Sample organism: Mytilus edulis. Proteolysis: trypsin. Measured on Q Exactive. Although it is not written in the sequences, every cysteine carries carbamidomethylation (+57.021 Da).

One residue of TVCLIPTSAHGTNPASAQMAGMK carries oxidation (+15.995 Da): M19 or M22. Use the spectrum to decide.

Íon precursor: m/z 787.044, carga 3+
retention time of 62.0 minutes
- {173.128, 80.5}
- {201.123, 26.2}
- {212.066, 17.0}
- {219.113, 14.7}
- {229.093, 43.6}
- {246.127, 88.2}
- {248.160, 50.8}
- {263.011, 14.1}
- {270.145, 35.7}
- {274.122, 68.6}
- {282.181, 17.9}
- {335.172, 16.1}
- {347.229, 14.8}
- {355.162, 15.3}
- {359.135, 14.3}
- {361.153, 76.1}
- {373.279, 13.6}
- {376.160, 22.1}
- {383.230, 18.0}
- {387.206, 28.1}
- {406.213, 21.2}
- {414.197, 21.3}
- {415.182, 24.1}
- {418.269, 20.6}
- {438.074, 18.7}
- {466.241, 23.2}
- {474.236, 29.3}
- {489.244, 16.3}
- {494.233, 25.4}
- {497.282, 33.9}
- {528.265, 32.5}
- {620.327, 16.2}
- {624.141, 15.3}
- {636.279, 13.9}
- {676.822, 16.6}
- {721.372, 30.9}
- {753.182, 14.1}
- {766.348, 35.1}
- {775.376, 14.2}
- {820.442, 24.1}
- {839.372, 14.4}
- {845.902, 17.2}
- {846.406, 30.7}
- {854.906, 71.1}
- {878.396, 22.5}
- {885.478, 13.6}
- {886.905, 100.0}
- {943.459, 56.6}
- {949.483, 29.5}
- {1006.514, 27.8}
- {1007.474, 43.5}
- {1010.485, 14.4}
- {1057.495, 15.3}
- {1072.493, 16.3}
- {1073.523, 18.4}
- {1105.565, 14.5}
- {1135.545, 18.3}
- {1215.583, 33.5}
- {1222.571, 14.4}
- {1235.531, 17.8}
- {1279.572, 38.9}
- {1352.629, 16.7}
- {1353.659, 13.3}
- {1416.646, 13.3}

y3 at 335.172 and y4 at 406.213 will fit M19 but will not fit M22. The peptide is TVCLIPTSAHGTNPASAQM[+15.9949]AGMK; the site is M19.

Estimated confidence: firm
Annotated peaks: 335.172: y3 +GMK; 406.213: y4 +A; 839.372: y8; 1007.474: y10 +PA; 1222.571: y12 +TN; 1279.572: y13 +G; 1416.646: y14 +H; 886.905: y18²⁺; 943.459: y19²⁺ +I; 201.123: b2 +TV; 361.153: b3 +C; 474.236: b4 +L; 676.822: b13²⁺; 775.376: y8-CH4SO; 1215.583: y13-CH4SO; 1352.629: y14-CH4SO; 854.906: y18-CH4SO²⁺; 878.396: y18-NH3²⁺; 173.128: a2; 387.206: int(CLI); 494.233: int(PTSAH)